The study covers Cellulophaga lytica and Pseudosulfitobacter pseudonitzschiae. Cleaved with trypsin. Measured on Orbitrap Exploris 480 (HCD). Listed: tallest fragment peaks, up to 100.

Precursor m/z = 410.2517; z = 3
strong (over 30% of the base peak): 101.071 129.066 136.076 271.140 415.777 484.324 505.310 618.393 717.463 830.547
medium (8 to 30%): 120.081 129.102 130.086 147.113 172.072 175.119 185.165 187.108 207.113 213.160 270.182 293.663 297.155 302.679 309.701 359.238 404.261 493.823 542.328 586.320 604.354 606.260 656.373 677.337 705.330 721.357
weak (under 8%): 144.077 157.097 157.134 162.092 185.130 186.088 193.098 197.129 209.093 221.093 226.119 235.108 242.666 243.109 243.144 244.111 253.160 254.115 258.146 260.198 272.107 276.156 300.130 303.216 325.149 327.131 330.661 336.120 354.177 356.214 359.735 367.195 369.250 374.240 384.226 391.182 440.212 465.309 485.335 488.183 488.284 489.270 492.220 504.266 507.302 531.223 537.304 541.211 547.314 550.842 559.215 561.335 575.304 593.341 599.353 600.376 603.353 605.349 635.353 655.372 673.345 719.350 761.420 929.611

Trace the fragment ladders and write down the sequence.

The precursor sits at m/z 410.2517 with charge 3+, so the neutral mass is 1227.733 Da.

y ladder, read from the C-terminal end, beginning with water plus a proton (19.018):
y1 175.119: +156.101 = R
y2 303.216: +128.097 = K
y3 404.261: +101.045 = T
y4 505.310: +101.049 = T
y5 618.393: +113.083 = L/I
y6 717.463: +99.070 = V
y7 830.547: +113.084 = L/I
y8 929.611: +99.064 = V
Gap between the last y ion and the whole peptide (MH+): 299.13 = a gap, left open

b series | from N-terminus | start H+ (1.007):
b ion 129.066: +128.059 = possibly Q, or A + G (order not shown)
b ion 243.109: +114.043 = N
b ion 300.130: +57.021 = G

That gives (128.059 Da)NGVLVLTTKR; these steps do not settle the rest. Any L could be I.

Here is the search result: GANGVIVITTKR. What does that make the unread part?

- GA: calculated 128.059, observed 128.059
Whole peptide: calculated 1227.730 Da, measured 1227.733.

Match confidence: 0.99
Fragment annotation: [(618.393, "y5"), (717.463, "y6"), (101.071, "a2"), (830.547, "y7"), (505.310, "y4"), (129.066, "b2"), (415.777, "y7^2+"), (271.140, "internal NGV"), (185.165, "internal VI-CO"), (129.102, "internal GV-CO"), (172.072, "internal NG"), (359.238, "y6^2+"), (493.823, "y9^2+"), (213.160, "internal VI"), (309.701, "y5^2+"), (175.119, "y1"), (542.328, "y10-NH3^2+"), (404.261, "y3"), (270.182, "internal GVI"), (384.226, "internal NGVI"), (550.842, "y10^2+"), (465.309, "y8^2+"), (157.097, "internal GV"), (300.130, "b4"), (243.109, "b3"), (369.250, "internal GVIV"), (253.160, "y4^2+"), (144.077, "internal NG-CO"), (488.284, "y4-NH3"), (929.611, "y8"), (186.088, "internal AN"), (303.216, "y2"), (593.341, "b7-H2O")]